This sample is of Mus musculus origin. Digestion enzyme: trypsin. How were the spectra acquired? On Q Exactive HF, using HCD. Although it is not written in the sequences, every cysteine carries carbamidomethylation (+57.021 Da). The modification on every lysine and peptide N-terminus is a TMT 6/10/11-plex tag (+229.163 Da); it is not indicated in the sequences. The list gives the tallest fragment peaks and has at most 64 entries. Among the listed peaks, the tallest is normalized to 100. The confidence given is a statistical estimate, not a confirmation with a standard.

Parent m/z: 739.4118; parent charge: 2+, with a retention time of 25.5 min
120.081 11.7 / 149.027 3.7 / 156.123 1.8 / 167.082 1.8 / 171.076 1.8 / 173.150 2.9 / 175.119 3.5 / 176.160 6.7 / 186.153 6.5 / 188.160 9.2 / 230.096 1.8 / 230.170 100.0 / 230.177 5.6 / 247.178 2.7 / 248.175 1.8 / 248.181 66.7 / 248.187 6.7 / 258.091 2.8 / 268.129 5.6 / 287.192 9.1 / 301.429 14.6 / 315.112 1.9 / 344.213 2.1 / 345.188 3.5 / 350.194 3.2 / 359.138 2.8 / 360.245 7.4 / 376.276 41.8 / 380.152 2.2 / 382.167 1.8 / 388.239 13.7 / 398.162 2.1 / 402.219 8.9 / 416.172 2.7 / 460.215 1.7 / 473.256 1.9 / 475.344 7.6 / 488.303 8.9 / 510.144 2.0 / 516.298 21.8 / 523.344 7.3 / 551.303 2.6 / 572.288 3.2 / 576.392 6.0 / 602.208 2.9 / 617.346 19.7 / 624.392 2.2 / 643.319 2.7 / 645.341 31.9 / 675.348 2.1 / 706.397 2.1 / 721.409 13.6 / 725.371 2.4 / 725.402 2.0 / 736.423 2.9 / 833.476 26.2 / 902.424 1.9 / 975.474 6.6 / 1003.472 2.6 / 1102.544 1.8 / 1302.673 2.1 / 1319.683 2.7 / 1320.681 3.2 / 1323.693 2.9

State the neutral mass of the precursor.
1476.809 Da, i.e. (m/z − 1.00728) × 2.

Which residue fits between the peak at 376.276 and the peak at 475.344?
That is a gap of 99.068, so it matches valine (V) (residue mass 99.068).

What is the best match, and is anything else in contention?
GTQEPCTVK
Confidence: 0.99

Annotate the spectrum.
230.170  tag ion
376.276  y1
645.341  b4
833.476  y5
516.298  b3
617.346  a4
388.239  b2
287.192  b1
488.303  a3
475.344  y2
360.245  a2
975.474  a7
576.392  y3
736.423  y4
359.138  int PCT
1003.472  b7
725.371  b5-NH3
902.424  b6
1102.544  b8

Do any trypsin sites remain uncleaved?
None.